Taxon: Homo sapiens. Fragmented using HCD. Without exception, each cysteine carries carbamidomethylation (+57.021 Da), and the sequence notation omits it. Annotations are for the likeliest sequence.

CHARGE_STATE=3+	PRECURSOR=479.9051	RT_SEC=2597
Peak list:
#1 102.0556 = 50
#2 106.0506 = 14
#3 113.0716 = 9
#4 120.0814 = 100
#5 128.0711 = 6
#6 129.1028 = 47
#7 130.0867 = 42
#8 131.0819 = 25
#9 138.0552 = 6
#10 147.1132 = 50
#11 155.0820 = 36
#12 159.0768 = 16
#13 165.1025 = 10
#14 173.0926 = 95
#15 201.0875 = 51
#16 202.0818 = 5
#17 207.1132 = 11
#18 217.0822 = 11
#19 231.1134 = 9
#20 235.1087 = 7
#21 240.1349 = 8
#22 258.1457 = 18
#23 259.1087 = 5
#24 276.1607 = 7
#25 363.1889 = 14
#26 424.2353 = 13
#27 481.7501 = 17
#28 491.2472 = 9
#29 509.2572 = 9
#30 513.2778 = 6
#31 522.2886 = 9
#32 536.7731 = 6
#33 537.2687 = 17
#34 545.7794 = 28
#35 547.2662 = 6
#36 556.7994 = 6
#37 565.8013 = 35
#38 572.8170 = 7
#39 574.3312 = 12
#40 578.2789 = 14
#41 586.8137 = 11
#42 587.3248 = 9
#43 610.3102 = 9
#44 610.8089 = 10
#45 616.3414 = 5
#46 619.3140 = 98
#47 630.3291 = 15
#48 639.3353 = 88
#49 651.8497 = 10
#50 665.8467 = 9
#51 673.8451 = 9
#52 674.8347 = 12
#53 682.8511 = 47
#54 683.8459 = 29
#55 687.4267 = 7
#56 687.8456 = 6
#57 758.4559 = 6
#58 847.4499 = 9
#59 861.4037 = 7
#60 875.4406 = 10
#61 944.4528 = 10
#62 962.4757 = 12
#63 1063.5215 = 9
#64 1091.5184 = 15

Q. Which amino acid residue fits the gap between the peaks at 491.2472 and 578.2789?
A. The difference is 87.0317, which corresponds to serine (S), residue mass 87.0320.

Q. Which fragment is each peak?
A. 147.1132 [y1]; 363.1889 [y3]; 491.2472 [y5]; 578.2789 [y6]; 424.2353 [y8^2]; 481.7501 [y9^2]; 545.7794 [y10^2]; 619.3140 [y11^2]; 201.0875 [b2]; 129.1028 [y1-H2O]; 130.0867 [y1-NH3]; 258.1457 [y2-H2O]; 536.7731 [y10-H2O^2]; 537.2687 [y10-NH3^2]; 610.3102 [y11-H2O^2]; 674.8347 [y12-H2O^2]; 173.0926 [a2]; 131.0819 [int. AS-CO]; 159.0768 [int. AS]; 217.0822 [int. SE]; 513.2778 [int. QDRI]; 547.2662 [int. FQDR]; 102.0556 [imm. E]; 120.0814 [imm. F]; 610.8089 [y11-H2O^2+i]

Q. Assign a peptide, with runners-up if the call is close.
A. AEFQDRISGASEK 99%

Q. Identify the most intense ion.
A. That peak, m/z 120.0814, is imm. F: the immonium ion of phenylalanine.

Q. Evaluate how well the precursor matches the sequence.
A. Calc. m/z 479.9038, error +2.7 ppm.

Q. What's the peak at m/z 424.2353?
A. The ion at m/z 424.2353 is y8^2, corresponding to the last 8 residues (RISGASEK), charge 2+.